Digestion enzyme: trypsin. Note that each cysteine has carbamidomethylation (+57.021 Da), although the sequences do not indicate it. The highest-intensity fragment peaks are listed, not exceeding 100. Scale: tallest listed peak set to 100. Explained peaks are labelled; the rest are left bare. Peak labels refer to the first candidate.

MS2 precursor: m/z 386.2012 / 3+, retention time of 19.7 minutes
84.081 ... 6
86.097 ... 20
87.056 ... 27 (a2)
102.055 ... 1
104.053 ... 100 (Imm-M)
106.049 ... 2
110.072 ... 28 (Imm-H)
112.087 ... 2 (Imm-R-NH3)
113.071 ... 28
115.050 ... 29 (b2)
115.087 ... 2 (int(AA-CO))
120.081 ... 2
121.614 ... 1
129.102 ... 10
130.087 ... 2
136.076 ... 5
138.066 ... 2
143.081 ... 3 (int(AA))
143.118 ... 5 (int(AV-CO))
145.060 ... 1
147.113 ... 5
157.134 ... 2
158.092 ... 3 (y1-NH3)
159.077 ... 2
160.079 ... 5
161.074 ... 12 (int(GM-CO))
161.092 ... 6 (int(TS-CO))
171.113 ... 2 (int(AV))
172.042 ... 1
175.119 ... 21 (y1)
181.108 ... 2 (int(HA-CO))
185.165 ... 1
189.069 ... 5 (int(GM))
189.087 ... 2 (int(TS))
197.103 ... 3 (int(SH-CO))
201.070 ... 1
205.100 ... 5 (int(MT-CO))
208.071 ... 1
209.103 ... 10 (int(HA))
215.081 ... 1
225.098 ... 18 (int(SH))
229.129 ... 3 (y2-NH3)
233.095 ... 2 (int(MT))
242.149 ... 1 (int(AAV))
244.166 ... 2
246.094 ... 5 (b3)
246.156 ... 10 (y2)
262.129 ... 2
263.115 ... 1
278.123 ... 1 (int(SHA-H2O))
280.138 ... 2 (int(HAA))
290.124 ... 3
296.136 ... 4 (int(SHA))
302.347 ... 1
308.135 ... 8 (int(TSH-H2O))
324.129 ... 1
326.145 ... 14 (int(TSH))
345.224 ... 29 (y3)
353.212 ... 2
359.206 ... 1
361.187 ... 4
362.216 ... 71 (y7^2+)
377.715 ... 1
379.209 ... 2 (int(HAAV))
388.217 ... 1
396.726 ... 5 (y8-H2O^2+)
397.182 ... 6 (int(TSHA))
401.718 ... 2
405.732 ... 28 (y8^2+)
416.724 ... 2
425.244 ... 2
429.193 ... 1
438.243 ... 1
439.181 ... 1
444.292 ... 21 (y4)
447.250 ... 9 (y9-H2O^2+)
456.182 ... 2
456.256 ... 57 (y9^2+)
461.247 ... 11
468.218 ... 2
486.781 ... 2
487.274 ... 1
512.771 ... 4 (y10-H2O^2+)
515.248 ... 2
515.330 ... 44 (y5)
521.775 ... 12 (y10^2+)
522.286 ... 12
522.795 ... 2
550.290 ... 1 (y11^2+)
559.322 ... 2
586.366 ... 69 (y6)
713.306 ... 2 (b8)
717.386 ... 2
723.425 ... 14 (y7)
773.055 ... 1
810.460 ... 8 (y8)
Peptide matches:
* GGMTSHAAVVAR (0.99)
Chemical formula: C47H81N17O15S
Calculated mass: 1155.5819 Da
Precursor mass error: -0.1 ppm
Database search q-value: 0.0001
Neutral mass: 1155.582 Da
Residues whose order the peaks leave open: none